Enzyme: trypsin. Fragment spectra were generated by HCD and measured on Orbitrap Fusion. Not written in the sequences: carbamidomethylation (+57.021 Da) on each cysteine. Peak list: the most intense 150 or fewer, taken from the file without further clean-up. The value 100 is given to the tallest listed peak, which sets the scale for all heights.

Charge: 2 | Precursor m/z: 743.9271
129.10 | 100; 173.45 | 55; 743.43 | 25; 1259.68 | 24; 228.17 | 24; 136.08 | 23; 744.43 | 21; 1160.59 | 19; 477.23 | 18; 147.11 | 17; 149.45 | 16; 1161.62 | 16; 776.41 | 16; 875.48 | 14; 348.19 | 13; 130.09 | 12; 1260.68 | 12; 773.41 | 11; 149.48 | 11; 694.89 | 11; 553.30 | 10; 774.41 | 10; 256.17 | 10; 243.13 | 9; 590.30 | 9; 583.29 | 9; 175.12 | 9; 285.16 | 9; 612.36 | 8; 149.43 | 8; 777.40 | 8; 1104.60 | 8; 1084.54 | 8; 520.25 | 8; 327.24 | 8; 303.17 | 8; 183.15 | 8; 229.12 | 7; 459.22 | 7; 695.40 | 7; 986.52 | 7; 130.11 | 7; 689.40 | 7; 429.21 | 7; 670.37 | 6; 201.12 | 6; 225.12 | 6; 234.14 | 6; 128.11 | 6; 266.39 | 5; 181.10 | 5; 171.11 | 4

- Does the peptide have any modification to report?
  None.

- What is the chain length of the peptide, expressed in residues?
  Length: 14 residues.

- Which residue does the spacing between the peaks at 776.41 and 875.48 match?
  The two peaks differ by 99.07; this matches valine (V), residue mass 99.07.

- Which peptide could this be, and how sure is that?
  1) VKVGDIVSVIENSK [99%]

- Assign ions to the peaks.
  129.10 = y1-H2O; 130.09 = y1-NH3; 130.11 = y1-H2O 13C; 147.11 = y1; 228.17 = b2; 234.14 = y2; 327.24 = b3; 348.19 = y3; 459.22 = y4-H2O; 477.23 = y4; 590.30 = y5; 612.36 = b6; 776.41 = y7; 875.48 = y8; 1160.59 = y11; 1259.68 = y12; 1260.68 = y12 13C